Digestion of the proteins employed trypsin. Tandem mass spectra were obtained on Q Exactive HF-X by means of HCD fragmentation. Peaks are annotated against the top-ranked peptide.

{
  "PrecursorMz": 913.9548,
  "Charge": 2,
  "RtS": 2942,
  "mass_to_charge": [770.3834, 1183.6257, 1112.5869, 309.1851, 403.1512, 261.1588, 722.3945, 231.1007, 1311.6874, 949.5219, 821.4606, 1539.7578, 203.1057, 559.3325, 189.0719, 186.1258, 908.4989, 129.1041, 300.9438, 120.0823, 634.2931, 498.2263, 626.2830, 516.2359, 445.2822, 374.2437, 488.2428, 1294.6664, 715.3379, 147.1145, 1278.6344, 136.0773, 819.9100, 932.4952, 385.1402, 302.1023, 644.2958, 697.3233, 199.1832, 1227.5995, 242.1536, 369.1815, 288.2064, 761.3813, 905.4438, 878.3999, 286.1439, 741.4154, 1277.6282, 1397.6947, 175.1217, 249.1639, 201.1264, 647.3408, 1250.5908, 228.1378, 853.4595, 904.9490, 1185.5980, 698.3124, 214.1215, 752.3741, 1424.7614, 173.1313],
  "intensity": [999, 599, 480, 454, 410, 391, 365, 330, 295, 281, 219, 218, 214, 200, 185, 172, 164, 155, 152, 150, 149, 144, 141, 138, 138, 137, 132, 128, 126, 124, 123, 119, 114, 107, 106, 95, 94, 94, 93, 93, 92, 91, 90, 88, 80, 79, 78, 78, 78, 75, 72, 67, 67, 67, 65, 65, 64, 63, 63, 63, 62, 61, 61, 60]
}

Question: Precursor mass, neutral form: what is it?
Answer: That works out to 1825.895 Da: (m/z − 1.00728) × 2.

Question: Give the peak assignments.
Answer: y1 +K 147.11 | y2 +N 261.16 | y3 +I 374.24 | y4 +A 445.28 | y6 +YN 722.39 | y7 +V 821.46 | y8 +Q 949.52 | y9 +Y 1112.59 | y10 +A 1183.63 | y11 +Q 1311.69 | y12 +L 1424.76 | b2 +TE 231.10 | b4 +GD 403.15 | b5 +L 516.24 | b6 +Q 644.30 | b7 +A 715.34 | b8 +Y 878.40 | y1-18 129.10 | y8-17 932.50 | y11-17 1294.67 | b4-18 385.14 | b5-18 498.23 | b6-18 626.28 | b7-18 697.32 | b7-17 698.31 | b11-18 1250.59 | a2 203.11 | a5 488.24 | parent-18^2 904.95 | parent-17^2 905.44 | int. QV 228.14 | int. LQ 242.15 | int. GDL 286.14 | int. EGD 302.10 | immonium Y 136.08

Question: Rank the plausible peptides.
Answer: TEGDLQAYQVYNAINK, probability 90%

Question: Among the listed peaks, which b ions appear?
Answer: b2, b4, b5, b6, b7 and b8.

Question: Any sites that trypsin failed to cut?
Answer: Zero missed sites.

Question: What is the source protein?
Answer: Pyruvate oxidase (spxB, A0AB35G107, Leuconostoc gelidum), residues 367 to 382 (other genes whose proteins hold it: 1).